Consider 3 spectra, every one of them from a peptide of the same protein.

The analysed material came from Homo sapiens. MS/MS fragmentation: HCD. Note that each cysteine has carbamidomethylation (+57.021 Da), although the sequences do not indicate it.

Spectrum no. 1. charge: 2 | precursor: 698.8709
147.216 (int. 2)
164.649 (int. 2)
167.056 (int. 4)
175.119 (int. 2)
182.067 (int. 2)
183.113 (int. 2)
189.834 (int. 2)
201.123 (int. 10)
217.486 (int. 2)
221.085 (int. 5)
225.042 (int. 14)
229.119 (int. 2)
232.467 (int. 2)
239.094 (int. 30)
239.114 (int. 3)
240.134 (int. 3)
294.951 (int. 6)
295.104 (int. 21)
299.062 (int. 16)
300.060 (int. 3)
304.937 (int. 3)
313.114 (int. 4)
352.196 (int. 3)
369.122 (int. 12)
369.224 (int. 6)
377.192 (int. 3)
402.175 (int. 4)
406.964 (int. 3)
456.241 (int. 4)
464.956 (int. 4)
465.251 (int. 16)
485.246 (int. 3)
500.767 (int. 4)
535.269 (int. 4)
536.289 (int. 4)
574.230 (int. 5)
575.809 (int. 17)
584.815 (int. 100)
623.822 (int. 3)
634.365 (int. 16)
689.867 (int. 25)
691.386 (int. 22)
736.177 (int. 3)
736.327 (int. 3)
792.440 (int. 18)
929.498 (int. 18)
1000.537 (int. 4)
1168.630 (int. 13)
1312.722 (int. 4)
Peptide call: EVPAAHTGPPAPPR (confident)
Peaks accounted for: 584.815: y12++, 689.867: prec-H2O++, 691.386: y7, 792.440: y8, 929.498: y9, 575.809: y12-H2O++, 465.251: y9++, 634.365: y6, 1168.630: y12, 201.123: a2, 369.224: y3, 500.767: y10++, 456.241: y9-H2O++, 1000.537: y10, 536.289: y11++, 240.134: int(PAA), 352.196: y3-NH3, 377.192: int(PAAH), 239.114: int(HT), 229.119: b2, 175.119: y1

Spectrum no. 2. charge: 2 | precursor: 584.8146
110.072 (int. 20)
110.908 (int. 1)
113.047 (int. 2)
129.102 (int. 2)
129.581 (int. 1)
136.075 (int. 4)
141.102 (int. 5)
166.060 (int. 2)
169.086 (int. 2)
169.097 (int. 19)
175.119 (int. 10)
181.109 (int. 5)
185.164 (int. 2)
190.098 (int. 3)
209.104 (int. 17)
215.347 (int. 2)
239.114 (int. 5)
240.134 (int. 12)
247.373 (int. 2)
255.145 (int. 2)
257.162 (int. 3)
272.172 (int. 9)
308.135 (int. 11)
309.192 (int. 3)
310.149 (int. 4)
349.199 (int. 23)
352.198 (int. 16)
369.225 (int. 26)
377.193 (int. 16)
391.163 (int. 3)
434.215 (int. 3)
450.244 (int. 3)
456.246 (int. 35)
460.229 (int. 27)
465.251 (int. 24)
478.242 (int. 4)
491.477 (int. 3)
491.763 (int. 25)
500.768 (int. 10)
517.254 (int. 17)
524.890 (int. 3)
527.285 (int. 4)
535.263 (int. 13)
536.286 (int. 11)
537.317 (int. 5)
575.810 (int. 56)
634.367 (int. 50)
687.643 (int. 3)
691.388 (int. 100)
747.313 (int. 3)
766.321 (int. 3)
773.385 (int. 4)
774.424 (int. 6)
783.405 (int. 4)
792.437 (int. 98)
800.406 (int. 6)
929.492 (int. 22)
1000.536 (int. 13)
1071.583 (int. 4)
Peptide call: PAAHTGPPAPPR (confident)
Peaks accounted for: 691.388: y7, 792.437: y8, 575.810: prec-H2O++, 634.367: y6, 456.246: y9-H2O++, 460.229: b5-H2O, 369.225: y3, 491.763: y10-H2O++, 465.251: y9++, 349.199: a4, 929.492: y9, 110.072: immonium H, 169.097: b2, 209.104: int(AH), 517.254: b6-H2O, 377.193: b4, 352.198: y3-NH3, 535.263: b6, 1000.536: y10, 240.134: b3, 536.286: y11++, 500.768: y10++, 175.119: y1, 272.172: y2, 800.406: b9, 774.424: y8-H2O, 239.114: int(HT), 181.109: int(AH-CO), 141.102: a2, 537.317: y5, 478.242: b5, 527.285: y11-H2O++, 310.149: int(AHT), 450.244: a5, 255.145: y2-NH3

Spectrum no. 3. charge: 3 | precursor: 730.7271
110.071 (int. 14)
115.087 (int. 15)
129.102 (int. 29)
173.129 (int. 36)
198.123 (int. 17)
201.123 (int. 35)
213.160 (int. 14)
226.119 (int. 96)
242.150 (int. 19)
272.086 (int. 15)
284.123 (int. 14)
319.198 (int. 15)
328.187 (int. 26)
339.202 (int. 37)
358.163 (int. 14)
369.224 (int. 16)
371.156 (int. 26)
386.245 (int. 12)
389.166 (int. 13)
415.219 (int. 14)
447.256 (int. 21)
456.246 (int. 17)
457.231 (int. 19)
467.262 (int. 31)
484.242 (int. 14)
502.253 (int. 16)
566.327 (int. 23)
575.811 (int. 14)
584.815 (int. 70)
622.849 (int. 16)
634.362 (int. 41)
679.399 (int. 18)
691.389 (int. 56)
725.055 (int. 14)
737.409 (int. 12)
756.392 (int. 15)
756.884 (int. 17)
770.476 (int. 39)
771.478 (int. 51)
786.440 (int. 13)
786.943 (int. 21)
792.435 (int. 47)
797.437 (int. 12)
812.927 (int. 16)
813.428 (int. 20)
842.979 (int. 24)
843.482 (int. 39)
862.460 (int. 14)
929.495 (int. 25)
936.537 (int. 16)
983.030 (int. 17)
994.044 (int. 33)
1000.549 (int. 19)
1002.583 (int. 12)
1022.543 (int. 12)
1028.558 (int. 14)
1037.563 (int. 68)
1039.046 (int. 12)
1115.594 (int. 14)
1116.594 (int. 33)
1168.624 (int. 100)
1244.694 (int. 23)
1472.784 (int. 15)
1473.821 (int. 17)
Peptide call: PQLQVLDEVPAAHTGPPAPPR (confident)
Peaks accounted for: 1168.624: y12, 226.119: b2, 584.815: y12++, 691.389: y7, 792.435: y8, 634.362: y6, 339.202: b3, 467.262: b4, 328.187: int(VLD), 929.495: y9, 566.327: b5, 813.428: y16++ isotope, 457.231: int(VLDE), 242.150: int(QL), 198.123: a2, 983.030: y19++, 456.246: y9-H2O++, 812.927: y16++, 369.224: y3, 110.071: immonium H, 725.055: prec-NH3+++, 213.160: int(VL), 358.163: int(LDE), 575.811: y12-H2O++, 862.460: y17++, 1022.543: b9

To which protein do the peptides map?
Leucine-rich repeat-containing protein 56 (LRRC56, Q8IYG6).

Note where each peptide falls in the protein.
PQLQVLDEVPAAHTGPPAPPR (224-244), EVPAAHTGPPAPPR (231-244), PAAHTGPPAPPR (233-244).

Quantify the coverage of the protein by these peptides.
4% of the protein: 21 of 542 residues.